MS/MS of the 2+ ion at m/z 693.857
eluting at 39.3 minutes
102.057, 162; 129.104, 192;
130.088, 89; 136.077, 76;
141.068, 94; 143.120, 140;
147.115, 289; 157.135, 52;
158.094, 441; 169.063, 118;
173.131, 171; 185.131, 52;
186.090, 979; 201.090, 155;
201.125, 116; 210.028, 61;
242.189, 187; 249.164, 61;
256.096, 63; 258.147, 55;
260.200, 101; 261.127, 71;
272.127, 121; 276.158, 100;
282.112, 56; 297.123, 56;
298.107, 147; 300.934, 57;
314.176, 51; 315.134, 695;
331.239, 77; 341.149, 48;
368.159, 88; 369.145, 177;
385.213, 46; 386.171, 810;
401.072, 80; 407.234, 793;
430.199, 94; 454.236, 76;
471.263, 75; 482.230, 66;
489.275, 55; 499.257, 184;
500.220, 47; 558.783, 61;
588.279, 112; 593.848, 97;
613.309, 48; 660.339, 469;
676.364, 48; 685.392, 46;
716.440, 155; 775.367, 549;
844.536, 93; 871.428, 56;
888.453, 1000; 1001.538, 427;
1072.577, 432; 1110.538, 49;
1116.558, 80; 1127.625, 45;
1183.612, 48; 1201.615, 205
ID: NAEAILDGNNVEK
Probability correct: 65%
Alternatives: NAEAIIDGNNVEK (35%)
The sequence fits with Ile and with Leu.
Observed mass: 1385.699 Da
Peak identities (first sequence): y8 (888.453), b2 (186.090), b4 (386.171), b3 (315.134), y7 (775.367), y6 (660.339), a2 (158.094), y10 (1072.577), y9 (1001.538), y1 (147.115), y11 (1201.615), y1-H2O (129.104), b5 (499.257), b4-NH3 (369.145), imm E (102.057), internal AE (201.090), b3-NH3 (298.107), internal AEA (272.127), b2-NH3 (169.063), y2 (276.158), y1-NH3 (130.088), b4-H2O (368.159), y4-H2O (471.263), b5-NH3 (482.230), y8-NH3 (871.428), b3-H2O (297.123), y2-H2O (258.147), y4 (489.275), internal AI (185.131), internal AI-CO (157.135), internal EAI (314.176), y11-H2O (1183.612), internal AEAI (385.213)

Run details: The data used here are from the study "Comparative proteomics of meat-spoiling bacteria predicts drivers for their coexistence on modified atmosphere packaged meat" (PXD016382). Conditions of this sample: material: bacterial cells; medium: meat simulation medium; time: exponential growth phase. Enzymatic digestion was performed using trypsin. Spectra from Q Exactive HF-X, fragmentation method HCD.